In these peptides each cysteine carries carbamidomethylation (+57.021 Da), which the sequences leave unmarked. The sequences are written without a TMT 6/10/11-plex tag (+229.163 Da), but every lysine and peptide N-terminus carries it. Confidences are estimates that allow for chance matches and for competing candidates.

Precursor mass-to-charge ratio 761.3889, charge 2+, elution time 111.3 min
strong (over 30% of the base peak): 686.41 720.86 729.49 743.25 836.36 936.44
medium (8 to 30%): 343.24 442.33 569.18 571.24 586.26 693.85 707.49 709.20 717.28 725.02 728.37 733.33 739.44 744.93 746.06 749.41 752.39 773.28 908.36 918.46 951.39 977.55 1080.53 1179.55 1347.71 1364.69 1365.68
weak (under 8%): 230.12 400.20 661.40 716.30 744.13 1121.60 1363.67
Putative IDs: {"LVEDSYPGQER": "almost certain"}
Mods: only the fixed ones
Calculated monoisotopic mass: 1520.7674 Da
Precursor error: -2.7 ppm
Share of listed intensity explained: 55%
Backbone bonds with an ion: 7 of 10
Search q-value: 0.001
Source protein: Ectonucleoside triphosphate diphosphohydrolase 8 (Entpd8, Q5DRK1)
Organism: Rattus norvegicus
Neutral mass: 1520.763 Da
Peaks accounted for: 586.26 (y(5)) | 749.41 (y(6)) | 836.36 (y(7)) | 951.39 (y(8)) | 1080.53 (y(9)) | 1179.55 (y(10)) | 343.24 (b(1)) | 442.33 (b(2)) | 571.24 (b(3)) | 686.41 (b(4)) | 773.28 (b(5)) | 936.44 (b(6)) | 1347.71 (b(10)) | 569.18 (y(5)-NH3) | 918.46 (b(6)-H2O) | 752.39 (parent-H2O++)

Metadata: The origin of the sample is Rattus norvegicus. Recorded for this sample: strain: Han Wistar (RjHan:WI); time: 12 weeks on diet; diet: CDAA and CSAA animals mixed in one TMT plex. The peptides come from proteins digested with trypsin. For these measurements the instrument was Orbitrap Fusion Lumos and fragmentation was done by CID. Low-resolution MS/MS; allow 0.5 m/z on fragment masses.